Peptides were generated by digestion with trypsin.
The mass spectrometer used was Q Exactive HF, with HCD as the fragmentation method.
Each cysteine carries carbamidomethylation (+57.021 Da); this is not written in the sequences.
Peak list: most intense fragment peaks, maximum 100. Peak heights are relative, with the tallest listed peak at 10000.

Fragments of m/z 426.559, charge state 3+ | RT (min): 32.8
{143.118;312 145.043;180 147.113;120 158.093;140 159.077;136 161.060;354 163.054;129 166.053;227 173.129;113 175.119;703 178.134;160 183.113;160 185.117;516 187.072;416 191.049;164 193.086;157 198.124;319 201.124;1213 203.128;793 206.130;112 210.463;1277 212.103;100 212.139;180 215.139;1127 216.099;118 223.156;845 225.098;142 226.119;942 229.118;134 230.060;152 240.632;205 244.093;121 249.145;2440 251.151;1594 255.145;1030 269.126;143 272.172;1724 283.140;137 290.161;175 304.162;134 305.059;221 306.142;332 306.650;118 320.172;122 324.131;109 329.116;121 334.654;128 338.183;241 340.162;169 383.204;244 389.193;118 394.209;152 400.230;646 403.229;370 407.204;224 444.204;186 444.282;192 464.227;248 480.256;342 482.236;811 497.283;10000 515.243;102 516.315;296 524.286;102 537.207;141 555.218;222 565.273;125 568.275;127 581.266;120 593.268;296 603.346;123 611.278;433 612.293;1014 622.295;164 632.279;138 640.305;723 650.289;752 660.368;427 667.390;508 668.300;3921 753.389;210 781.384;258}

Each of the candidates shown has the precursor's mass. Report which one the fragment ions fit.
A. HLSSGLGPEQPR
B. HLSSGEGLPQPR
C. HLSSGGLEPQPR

Answer B: HLSSGEGLPQPR. Matched b and y ions stand at 6 for A, 14 for B and 9 for C.

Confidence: 0.99
Explained peaks: 175.12 = y1+; 272.17 = y2+; 400.23 = y3+; 497.28 = y4+; 249.15 = y4++; 667.39 = y6+; 251.15 = b2+; 338.18 = b3+; 482.24 = b5+; 611.28 = b6+; 306.14 = b6++; 668.30 = b7+; 334.65 = b7++; 781.38 = b8+; 158.09 = y1-NH3+; 255.15 = y2-NH3+; 383.20 = y3-NH3+; 480.26 = y4-NH3+; 240.63 = y4-NH3++; 320.17 = b3-H2O+; 407.20 = b4-H2O+; 464.23 = b5-H2O+; 593.27 = b6-H2O+; 650.29 = b7-H2O+; 223.16 = a2+; 640.31 = a7+; 753.39 = a8+; 159.08 = internal GE-CO; 173.13 = internal LS-CO; 183.11 = internal LS-H2O; 187.07 = internal GE; 198.12 = internal PQ-CO; 201.12 = internal LS; 226.12 = internal PQ; 244.09 = internal GEG